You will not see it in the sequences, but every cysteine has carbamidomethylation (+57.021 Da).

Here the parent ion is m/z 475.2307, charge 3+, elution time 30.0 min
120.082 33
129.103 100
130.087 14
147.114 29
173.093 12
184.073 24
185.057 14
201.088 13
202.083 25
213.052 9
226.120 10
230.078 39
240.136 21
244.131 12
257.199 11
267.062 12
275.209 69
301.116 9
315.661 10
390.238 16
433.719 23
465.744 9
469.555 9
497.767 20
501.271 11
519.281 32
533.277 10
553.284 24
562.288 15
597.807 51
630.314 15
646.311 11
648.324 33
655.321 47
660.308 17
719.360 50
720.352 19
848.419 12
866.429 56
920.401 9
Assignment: NDAEKFAEEDKK 0.99
Precursor error: +5.3 ppm; Bonds covered: 11 of 11; Protein: Endoplasmic reticulum chaperone BiP (HSPA5, P11021); Position in protein: 543-554; Species: Homo sapiens
Fragment assignments:
- 147.114: y1 +K
- 275.209: y2 +K
- 390.238: y3 +D
- 519.281: y4 +E
- 648.324: y5 +E
- 719.360: y6 +A
- 866.429: y7 +F
- 433.719: y7²⁺
- 497.767: y8²⁺ +K
- 562.288: y9²⁺ +E
- 597.807: y10²⁺ +A
- 655.321: y11²⁺ +D
- 230.078: b2 +ND
- 301.116: b3 +A
- 129.103: y1-H2O
- 130.087: y1-NH3
- 257.199: y2-H2O
- 501.271: y4-H2O
- 630.314: y5-H2O
- 315.661: y5-H2O²⁺
- 848.419: y7-H2O
- 553.284: y9-H2O²⁺
- 646.311: y11-H2O²⁺
- 213.052: b2-NH3
- 202.083: a2
- 469.555: p-NH3³⁺
- 173.093: AE-CO internal
- 201.088: AE internal
- 244.131: DK internal
- 120.082: immonium F

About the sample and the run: The sample under study is from Homo sapiens. Peptide fragmentation: HCD.